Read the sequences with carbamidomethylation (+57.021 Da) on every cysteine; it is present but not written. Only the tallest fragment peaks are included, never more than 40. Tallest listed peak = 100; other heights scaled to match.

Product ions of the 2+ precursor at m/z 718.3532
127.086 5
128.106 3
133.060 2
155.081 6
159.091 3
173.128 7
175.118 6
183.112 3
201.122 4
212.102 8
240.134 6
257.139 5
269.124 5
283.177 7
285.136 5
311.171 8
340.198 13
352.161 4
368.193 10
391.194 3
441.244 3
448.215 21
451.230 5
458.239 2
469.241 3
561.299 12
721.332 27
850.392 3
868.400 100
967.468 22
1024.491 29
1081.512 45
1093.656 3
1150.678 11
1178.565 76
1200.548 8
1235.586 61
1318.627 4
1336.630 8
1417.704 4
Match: VTGPGGVFCIGSER
Confidence in the match: 0.99
Alternative assignments: none
Mods: only the fixed ones
Chemical formula: C61H98N18O20S
Monoisotopic mass: 1434.6925 Da
Error: -0.5 ppm
Backbone bonds with an ion: 12 of 13
Precursor neutral mass: 1434.692 Da
Residues whose order the peaks leave open: S12-E13
Peak labels:
127.09	internal GP-CO
155.08	internal GP
173.13	a(2)
175.12	y(1)
183.11	b(2)-H2O
201.12	b(2)
212.10	internal GPG
240.13	b(3)-H2O
269.12	internal GPGG
311.17	internal PGGV
391.19	y(3)
441.24	a(6)
448.22	y(4)
451.23	b(6)-H2O
458.24	internal PGGVF
469.24	b(6)
561.30	y(5)
721.33	y(6)
850.39	y(7)-H2O
868.40	y(7)
967.47	y(8)
1024.49	y(9)
1081.51	y(10)
1178.57	y(11)
1235.59	y(12)
1318.63	y(13)-H2O
1336.63	y(13)

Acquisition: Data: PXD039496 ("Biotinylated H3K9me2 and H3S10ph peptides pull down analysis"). Sample origin: Mus musculus. Conditions of this sample: strain: EGFP-SSC cell line; material: spermatogonial stem cell lysate; treatment: H3S10ph peptide bait; time: 48 h differentiation co-culture; extract: biotin-streptavidin peptide pull-down, on-bead digest. Proteins were proteolysed with trypsin. The data come from Orbitrap Fusion Lumos. Fragment peaks have been charge-reduced to 1+ wherever their charge could be determined.